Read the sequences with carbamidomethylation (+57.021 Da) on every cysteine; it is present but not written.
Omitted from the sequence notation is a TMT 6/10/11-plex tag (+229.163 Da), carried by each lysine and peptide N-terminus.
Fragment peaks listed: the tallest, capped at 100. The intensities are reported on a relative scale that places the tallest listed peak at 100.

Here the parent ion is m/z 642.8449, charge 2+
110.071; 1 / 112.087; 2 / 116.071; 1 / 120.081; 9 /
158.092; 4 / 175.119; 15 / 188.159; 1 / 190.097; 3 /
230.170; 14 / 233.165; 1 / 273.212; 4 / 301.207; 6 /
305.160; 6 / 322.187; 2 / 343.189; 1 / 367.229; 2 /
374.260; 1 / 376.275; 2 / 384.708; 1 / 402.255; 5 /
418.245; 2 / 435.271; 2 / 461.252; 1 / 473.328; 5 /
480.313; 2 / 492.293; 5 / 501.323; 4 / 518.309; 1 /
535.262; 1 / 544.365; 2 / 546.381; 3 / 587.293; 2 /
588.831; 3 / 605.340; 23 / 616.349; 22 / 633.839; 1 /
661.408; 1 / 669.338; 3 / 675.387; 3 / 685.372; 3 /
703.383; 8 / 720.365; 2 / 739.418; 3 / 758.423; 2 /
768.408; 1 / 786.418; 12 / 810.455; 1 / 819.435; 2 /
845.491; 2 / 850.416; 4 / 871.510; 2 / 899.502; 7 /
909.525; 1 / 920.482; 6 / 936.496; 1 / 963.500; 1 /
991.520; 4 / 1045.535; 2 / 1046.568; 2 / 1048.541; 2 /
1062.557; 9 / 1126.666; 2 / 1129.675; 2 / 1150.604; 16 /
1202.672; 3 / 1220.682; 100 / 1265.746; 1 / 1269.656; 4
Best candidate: ATVDSM(ox)LFR
Confidence: confident
Formula: C53[13C]4H94N13[15N]O17S; Theoretical neutral mass: 1283.6747 Da; Precursor mass error: +0.5 ppm; Explained intensity: 49%; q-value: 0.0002; Source protein: Spermidine/putrescine import ATP-binding protein PotA (potA, Q99V03); Location: 292-300; Species: Staphylococcus aureus; Measured neutral mass: 1283.675 Da; Order taken from the database: none
Annotated peaks: imm. R-NH3 = 112.087; imm. F = 120.081; y1-NH3 = 158.092; y1 = 175.119; whole tag = 230.170; a1 = 273.212; b1 = 301.207; y2-NH3 = 305.160; y2 = 322.187; a2 = 374.260; b2 = 402.255; y3-NH3 = 418.245; y3 = 435.271; a3 = 473.328; b3 = 501.323; y4-CH4SO = 518.309; y5-CH4SO = 605.340; b4 = 616.349; precursor-H2O(2+) = 633.839; y5 = 669.338; a5 = 675.387; b5-H2O = 685.372; b5 = 703.383; y6-CH4SO = 720.365; b6-CH4SO = 786.418; y7-CH4SO = 819.435; b6 = 850.416; b7-CH4SO = 899.502; y8-CH4SO = 920.482; b7 = 963.500; b8-CH4SO = 1046.568

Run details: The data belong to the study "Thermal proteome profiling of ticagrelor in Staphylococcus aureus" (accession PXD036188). The sample under study is from Staphylococcus aureus. Protein digestion was performed with trypsin. Data acquired on Q Exactive.